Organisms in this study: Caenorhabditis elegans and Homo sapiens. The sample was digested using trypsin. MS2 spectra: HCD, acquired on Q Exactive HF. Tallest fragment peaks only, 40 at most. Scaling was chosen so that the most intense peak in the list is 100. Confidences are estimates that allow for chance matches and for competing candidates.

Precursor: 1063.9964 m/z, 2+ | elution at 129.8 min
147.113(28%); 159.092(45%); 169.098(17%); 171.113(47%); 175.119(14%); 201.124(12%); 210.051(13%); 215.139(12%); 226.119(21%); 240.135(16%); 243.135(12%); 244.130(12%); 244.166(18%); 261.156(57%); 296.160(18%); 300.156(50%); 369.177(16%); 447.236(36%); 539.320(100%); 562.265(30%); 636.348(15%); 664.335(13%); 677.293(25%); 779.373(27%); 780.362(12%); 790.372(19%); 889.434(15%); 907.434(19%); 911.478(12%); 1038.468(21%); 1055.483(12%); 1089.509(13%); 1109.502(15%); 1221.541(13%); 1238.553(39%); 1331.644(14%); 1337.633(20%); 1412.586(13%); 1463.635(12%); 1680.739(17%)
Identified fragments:
147.11  y1
261.16  y2
447.24  y3
562.27  y4
677.29  y5
790.37  y6
889.43  y7
1089.51  y9
1463.64  y12
171.11  b2
300.16  b3
664.34  b6
779.37  b7
907.43  b8
1038.47  b9
1109.50  b10
1238.55  b11
1337.63  b12
1680.74  b15
244.13  y2-NH3
1221.54  b11-NH3
636.35  a6
1055.48  precursor-NH3++
215.14  EL-CO internal
243.14  EL internal
159.09  imm(W)
Assignment: AVELNHDQMAEVLDDWNK - 0.99
Mods: none; Elemental formula: C91H139N25O32S; Monoisotopic mass: 2125.9739 Da; Precursor error: +2.1 ppm; Bonds covered: 14 of 17; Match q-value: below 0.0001; Protein match: 6-phosphogluconate dehydrogenase, decarboxylating (T25B9.9, Q17761); Protein's organism: Caenorhabditis elegans; Order not fixed by the main ion series: A1-V2, L4-H6